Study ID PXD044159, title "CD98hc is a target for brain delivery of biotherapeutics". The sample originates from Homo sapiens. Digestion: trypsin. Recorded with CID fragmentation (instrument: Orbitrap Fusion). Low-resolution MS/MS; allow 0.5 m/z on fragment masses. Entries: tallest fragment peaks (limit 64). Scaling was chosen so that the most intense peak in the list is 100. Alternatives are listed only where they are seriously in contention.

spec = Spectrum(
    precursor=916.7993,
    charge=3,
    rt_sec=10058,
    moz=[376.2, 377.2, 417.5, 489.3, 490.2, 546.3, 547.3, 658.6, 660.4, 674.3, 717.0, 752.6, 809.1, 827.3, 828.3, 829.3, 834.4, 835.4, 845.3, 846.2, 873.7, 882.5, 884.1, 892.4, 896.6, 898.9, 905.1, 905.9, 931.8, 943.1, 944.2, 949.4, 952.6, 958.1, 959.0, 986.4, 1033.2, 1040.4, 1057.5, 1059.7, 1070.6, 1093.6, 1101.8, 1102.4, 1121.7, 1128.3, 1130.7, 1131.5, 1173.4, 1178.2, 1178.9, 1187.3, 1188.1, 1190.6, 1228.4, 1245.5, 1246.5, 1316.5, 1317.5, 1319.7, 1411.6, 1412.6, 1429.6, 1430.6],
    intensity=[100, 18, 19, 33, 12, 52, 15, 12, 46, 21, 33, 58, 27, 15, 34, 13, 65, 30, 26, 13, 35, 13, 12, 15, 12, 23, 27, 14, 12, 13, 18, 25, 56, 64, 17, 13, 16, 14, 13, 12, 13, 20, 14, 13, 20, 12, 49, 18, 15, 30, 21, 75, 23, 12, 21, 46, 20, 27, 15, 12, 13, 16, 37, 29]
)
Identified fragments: y1 (376.2) | b21^2+ (1187.3) | y5 (834.4) | b17^2+ (958.1) | y11^2+ (752.6) | y15^2+ (952.6) | y3 (546.3) | b20^2+ (1130.7) | b11 (1245.5) | y9^2+ (660.4) | b13 (1429.6) | y13^2+ (873.7) | b15-H2O^2+ or b7-NH3 (828.3) | y10^2+ (717.0) | y2 (489.3) | b21-H2O^2+ (1178.2) | y5 13C (835.4) | b13 13C (1430.6) | y12^2+ (809.1) | b12 (1316.5) | b7 (845.3) | y4 (674.3) | b20-H2O^2+ (1121.7) | b11 13C (1246.5) | y1 13C (377.2) | y3 13C (547.3) | b12 13C (1317.5) | b16-H2O^2+ (892.4) | b7-H2O (827.3) | b19^2+ (1101.8) | b9-NH3 (986.4) | b7 13C (846.2) | y7-H2O (1057.5) | b13-H2O (1411.6) | y2 13C (490.2) | y17^2+ (1059.7) | y9 (1319.7) | y8 (1190.6) | b12^2+ (658.6)
Peptide call: WNTDNTLGTEIAIEDQIC[Carbamidomethyl]QGLK[TMT6plex]
Conf.: 99%
Alternative assignments: nothing close
Modified residues: carbamidomethylation on C18 and a TMT 6/10/11-plex tag on K22
Molecular formula: C115[13C]4H191N30[15N]O41S
Matched intensity: 74%
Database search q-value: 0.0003
Order not fixed by the main ion series: W1-N5, T6-L7, G8-T9, D15-I17